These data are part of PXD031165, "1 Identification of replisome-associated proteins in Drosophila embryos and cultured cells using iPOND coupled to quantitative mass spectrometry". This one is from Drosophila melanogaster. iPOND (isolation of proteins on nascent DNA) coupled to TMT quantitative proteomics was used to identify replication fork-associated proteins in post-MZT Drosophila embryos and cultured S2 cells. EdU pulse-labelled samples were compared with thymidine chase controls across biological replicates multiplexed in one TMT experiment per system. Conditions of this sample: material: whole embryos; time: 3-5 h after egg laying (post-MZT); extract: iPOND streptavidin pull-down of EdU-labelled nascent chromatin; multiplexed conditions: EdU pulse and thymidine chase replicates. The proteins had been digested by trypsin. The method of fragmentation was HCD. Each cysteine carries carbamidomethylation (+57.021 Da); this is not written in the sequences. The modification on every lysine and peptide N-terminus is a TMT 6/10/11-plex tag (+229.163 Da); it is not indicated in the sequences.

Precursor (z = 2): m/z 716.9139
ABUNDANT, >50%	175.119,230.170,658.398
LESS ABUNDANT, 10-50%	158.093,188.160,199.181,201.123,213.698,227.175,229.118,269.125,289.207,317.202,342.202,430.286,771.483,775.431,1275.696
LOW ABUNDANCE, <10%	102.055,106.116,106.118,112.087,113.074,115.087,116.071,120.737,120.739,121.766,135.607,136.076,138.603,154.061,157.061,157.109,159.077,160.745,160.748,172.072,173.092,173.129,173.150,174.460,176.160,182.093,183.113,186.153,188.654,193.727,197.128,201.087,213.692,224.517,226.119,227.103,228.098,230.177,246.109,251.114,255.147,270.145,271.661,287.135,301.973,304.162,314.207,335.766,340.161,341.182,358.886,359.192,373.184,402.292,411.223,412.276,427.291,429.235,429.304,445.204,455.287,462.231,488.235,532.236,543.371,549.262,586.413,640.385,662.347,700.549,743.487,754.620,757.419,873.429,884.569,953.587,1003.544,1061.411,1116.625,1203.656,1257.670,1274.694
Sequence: SLLDIISSAER
Certainty: high
Modified residues: only the fixed ones; Formula: C59[13C]4H110N15[15N]O21; Precursor error: -0.2 ppm; Share of listed intensity explained: 73%; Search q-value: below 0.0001; Species: Drosophila melanogaster; Measured neutral mass: 1431.813 Da; Residues the ladder does not order: S8-A9
Peak assignments: b4 (658.40), y1 (175.12), tag ion (230.17), b1 (317.20), int LLD (342.20), y7 (775.43), b2 (430.29), b5 (771.48), y1-NH3 (158.09), int IS (201.12), a1 (289.21), int LL (227.18), int LL-CO (199.18), int LD (229.12), b3 (543.37), a2 (402.29), y2-NH3 (287.14), R-NH3 immonium (112.09), int SSA-H2O (228.10), int AE (201.09), a5 (743.49), y6 (662.35), y5 (549.26), int SA (159.08), b4-H2O (640.39), y4-NH3 (445.20), y4 (462.23), int IS-CO (173.13), y2 (304.16), y7-H2O (757.42), int IIS (314.21), y9 (1003.54), y10 (1116.63), b6 (884.57), E immonium (102.06), y5-NH3 (532.24), int IS-H2O (183.11), y8-NH3 (873.43), int ISSA (359.19), int SSA (246.11), b7-H2O (953.59), int DIIS (429.24), y1-H2O (157.11), int AE-CO (173.09), int LLDI (455.29), b2-H2O (412.28)